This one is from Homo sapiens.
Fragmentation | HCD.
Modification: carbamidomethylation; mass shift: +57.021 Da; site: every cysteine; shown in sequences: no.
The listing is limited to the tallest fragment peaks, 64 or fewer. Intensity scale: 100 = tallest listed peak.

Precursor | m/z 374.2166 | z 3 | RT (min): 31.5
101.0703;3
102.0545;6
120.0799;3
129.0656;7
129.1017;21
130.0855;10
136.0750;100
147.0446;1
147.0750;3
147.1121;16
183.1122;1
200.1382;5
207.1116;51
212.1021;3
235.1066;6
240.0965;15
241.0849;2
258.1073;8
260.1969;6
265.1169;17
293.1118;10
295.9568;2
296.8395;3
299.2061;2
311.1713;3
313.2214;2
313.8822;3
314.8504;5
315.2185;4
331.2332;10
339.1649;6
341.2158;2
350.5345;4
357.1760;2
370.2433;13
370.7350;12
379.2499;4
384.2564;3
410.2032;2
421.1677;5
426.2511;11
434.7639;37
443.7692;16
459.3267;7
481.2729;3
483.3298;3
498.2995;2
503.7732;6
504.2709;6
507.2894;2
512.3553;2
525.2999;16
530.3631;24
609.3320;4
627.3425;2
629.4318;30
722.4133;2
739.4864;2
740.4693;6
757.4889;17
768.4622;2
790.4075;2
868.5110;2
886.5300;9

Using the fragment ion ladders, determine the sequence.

Precursor m/z 374.2166, charge 3+, neutral mass 1119.628 Da.

For the y series, read from the C-terminus and start from water plus a proton (19.018):
y1 147.1121: +128.0943 = K
y2 260.1969: +113.0848 = L/I
y3 331.2332: +71.0363 = A
y4 459.3267: +128.0935 = K
y5 530.3631: +71.0364 = A
y6 629.4318: +99.0687 = V
y7 757.4889: +128.0571 = Q
y8 886.5300: +129.0411 = E
Whole peptide (MH+) minus the last y ion: 234.11 = possibly A + Y, or F + S, or H + P (order not shown)

b-ion series, N-terminus onward, starting at 1.007 (a proton):
b2 235.1066: +234.0993 = possibly A + Y, or F + S, or H + P (order not shown)
b ion 790.4075: +555.3009 = a stretch of undetermined residues
Remaining mass between the last b ion and MH+ - H2O: 312.22 = tentatively R + R

Combined: [234.0993]EQVAKALK. These steps give only the mass of each gap. I and L are not distinguished.

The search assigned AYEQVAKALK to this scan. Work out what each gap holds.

234.0993: AY, 234.100 by calculation
Whole peptide: calculated 1119.629 Da, measured 1119.628.

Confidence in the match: 99%
Peaks accounted for: Q immonium = 101.0703, E immonium = 102.0545, y1-H2O = 129.1017, y1-NH3 = 130.0855, Y immonium = 136.0750, y1 = 147.1121, internal-AK = 200.1382, a2 = 207.1116, b2 = 235.1066, internal-EQ-H2O = 240.0965, internal-EQ = 258.1073, y2 = 260.1969, internal-YE-CO = 265.1169, internal-YE = 293.1118, internal-VAK = 299.2061, y3-H2O = 313.2214, y6++ = 315.2185, y3 = 331.2332, internal-EQV-H2O = 339.1649, y9+++ = 350.5345, internal-EQV = 357.1760, internal-VAKA = 370.2433, y7-NH3++ = 370.7350, y7++ = 379.2499, internal-AKAL = 384.2564, internal-YEQ = 421.1677, y8-H2O++ = 434.7639, y8++ = 443.7692, y4 = 459.3267, y9++ = 525.2999, y5 = 530.3631, y6 = 629.4318, y7-NH3 = 740.4693, y7 = 757.4889, b7 = 790.4075, y8 = 886.5300